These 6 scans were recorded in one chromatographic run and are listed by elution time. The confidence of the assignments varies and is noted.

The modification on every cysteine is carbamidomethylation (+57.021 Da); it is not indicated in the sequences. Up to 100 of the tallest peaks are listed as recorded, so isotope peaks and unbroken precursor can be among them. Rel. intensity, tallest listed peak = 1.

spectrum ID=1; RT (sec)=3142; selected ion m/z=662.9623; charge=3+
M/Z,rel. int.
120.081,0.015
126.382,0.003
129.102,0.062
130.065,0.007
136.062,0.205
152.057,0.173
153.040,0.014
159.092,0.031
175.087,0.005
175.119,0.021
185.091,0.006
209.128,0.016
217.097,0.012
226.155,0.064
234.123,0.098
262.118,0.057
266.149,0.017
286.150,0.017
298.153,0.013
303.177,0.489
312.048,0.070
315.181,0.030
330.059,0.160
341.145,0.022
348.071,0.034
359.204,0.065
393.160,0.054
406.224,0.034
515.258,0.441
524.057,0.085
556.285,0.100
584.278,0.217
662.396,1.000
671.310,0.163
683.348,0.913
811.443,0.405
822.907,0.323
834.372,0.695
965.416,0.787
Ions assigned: 175.119 y1 +R; 303.177 y2 +Q; 515.258 y4 +PD; 226.155 b2 +KP; 286.150 y2-NH3; 584.278 y5-H3PO4; 683.348 y6-H3PO4; 811.443 y7-H3PO4; 406.224 y7-H3PO4^2+; 209.128 b2-NH3; 185.091 internal PS; 315.181 internal WK; 341.145 internal PDQ; 159.092 imm(W)
Peptide candidates:
1. KPSSS[Phospho]PDLWKVS[Phospho]PDQR: 0.35
2. KPS[Phospho]SSPDLWKVS[Phospho]PDQR: 0.25
3. KPSS[Phospho]SPDLWKVS[Phospho]PDQR: 0.25
Protein's organism: Mus musculus

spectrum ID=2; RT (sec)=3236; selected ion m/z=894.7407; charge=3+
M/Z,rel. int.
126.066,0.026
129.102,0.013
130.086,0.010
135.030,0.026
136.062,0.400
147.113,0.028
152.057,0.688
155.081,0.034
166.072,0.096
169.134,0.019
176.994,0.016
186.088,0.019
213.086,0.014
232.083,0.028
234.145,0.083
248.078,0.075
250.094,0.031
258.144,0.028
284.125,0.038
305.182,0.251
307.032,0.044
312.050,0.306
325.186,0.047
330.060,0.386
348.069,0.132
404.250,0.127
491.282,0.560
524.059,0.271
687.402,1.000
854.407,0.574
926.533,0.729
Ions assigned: 147.113 y1 +K; 234.145 y2 +S; 305.182 y3 +A; 404.250 y4 +V; 491.282 y5 +S; 687.402 y7 +PV; 854.407 y8 +S[Phospho]; 129.102 y1-H2O; 130.086 y1-NH3; 926.533 y10-H3PO4; 155.081 b2-H2O; 284.125 b3-H2O; 186.088 internal GQ; 258.144 internal SVA; 325.186 internal PVQ
Peptide candidates:
1. ATEETGPVQSGQANCQGLS[Phospho]PVSVASK: 0.90
Theoretical neutral mass: 2681.2004 Da
Bonds covered: 7 of 25
Protein's organism: Mus musculus

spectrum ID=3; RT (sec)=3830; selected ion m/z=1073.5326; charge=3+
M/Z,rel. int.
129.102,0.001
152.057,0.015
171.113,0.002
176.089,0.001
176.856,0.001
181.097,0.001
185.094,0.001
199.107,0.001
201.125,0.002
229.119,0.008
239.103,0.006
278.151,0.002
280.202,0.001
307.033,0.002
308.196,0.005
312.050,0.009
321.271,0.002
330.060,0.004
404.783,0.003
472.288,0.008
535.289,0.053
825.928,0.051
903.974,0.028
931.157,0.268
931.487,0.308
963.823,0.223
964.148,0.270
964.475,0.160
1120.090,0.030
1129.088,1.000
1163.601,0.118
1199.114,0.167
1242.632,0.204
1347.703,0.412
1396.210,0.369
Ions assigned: 472.288 y4; 825.928 y17^2+; 903.974 y18^2+ +R; 1129.088 y22^2+; 229.119 b2 +VE; 535.289 y10-H2O^2+; 1120.090 y22-H2O^2+; 1163.601 y23-H3PO4^2+; 1199.114 y24-H3PO4^2+; 1242.632 y25-H3PO4^2+; 1347.703 y27-H3PO4^2+; 1396.210 y28-H3PO4^2+; 201.125 a2; 171.113 internal TP-CO; 181.097 internal TP-H2O; 185.094 internal PS; 199.107 internal TP; 308.196 internal PPL
Peptide candidates:
1. VETPPLSAS[Phospho]PPQQRPPGPGTGDSAQTLPSLR: 0.90
Theoretical neutral mass: 3217.5769 Da
Bonds covered: 5 of 30
Protein's organism: Mus musculus

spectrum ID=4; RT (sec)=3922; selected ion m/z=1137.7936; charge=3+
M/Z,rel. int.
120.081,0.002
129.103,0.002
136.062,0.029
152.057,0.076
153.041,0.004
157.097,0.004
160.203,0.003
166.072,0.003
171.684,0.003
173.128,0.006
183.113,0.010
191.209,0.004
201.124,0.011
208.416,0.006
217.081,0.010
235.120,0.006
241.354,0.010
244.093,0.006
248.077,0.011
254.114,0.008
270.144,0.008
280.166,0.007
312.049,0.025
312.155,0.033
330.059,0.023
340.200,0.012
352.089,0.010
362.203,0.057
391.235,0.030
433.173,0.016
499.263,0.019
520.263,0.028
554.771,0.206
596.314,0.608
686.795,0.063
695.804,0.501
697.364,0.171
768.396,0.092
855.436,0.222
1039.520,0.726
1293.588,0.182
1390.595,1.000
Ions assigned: 362.203 y3 +SQK; 499.263 y4 +H; 596.314 y5 +P; 697.364 y6 +T; 768.396 y7 +A; 855.436 y8 +S; 1039.520 y10 +PS; 520.263 y10^2+; 1390.595 y13 +PSS[Phospho]; 695.804 y13^2+; 201.124 b2 +LS; 129.103 y1-H2O; 554.771 y11-H3PO4^2+; 686.795 y13-H2O^2+; 183.113 b2-H2O; 312.155 b3-H2O; 173.128 a2; 217.081 internal SE; 235.120 internal PH; 244.093 internal EN; 270.144 internal ATP; 352.089 internal PSS[Phospho]; 433.173 internal MSDV; 120.081 imm(F)
Peptide candidates:
1. LSENS[Phospho]GDENMSDVTFDSLPSS[Phospho]PSSATPHSQK: 0.25
2. LSENSGDENMS[Phospho]DVTFDSLPSS[Phospho]PSSATPHSQK: 0.25
3. LSENSGDENMSDVTFDS[Phospho]LPSS[Phospho]PSSATPHSQK: 0.15
4. LSENSGDENMSDVT[Phospho]FDSLPSS[Phospho]PSSATPHSQK: 0.10

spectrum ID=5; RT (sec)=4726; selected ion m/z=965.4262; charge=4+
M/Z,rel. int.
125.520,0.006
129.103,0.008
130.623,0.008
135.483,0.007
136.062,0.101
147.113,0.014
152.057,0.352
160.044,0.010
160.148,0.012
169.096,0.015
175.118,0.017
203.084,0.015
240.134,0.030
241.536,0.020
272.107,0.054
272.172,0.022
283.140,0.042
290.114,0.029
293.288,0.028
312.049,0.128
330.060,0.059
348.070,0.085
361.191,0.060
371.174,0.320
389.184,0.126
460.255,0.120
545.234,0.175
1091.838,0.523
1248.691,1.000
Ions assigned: 147.113 y1 +K; 1248.691 y12; 203.084 b2 +MA; 290.114 b3 +S; 389.184 b4 +V; 129.103 y1-H2O; 272.107 b3-H2O; 371.174 b4-H2O; 361.191 a4; 283.140 internal PGQ; 545.234 internal PGQFD
Peptide candidates:
1. MASVVPGQFDDADS[Phospho]SDS[Phospho]ENKELQPIHAEDGGVLLK: 0.20
2. MASVVPGQFDDADS[Phospho]S[Phospho]DSENKELQPIHAEDGGVLLK: 0.20
3. MASVVPGQFDDADSS[Phospho]DS[Phospho]ENKELQPIHAEDGGVLLK: 0.20

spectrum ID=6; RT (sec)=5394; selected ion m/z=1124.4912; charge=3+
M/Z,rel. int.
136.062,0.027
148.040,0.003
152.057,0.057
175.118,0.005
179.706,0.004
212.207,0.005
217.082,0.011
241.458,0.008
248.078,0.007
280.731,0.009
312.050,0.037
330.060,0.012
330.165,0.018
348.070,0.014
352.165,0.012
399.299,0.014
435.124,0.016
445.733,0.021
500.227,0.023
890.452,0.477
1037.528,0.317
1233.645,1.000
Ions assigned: 175.118 y1 +R; 890.452 y8; 445.733 y8^2+; 1037.528 y9 +F; 1233.645 y11 +PV; 217.082 b2 +SE; 330.165 b3 +L
Peptide candidates:
1. SELVS[Phospho]EGRPVETDSES[Phospho]EFPVFPTTLTSDR: 0.20
2. SELVS[Phospho]EGRPVETDS[Phospho]ESEFPVFPTTLTSDR: 0.15
3. SELVSEGRPVETDS[Phospho]ES[Phospho]EFPVFPTTLTSDR: 0.10
4. SELVS[Phospho]EGRPVET[Phospho]DSESEFPVFPTTLTSDR: 0.05

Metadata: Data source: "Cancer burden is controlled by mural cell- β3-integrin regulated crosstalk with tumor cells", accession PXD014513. Taxonomy: Mus musculus. Experimental condition: extract: TiO2 phosphopeptide enrichment. enzyme=trypsin. Instrument | Q Exactive Plus.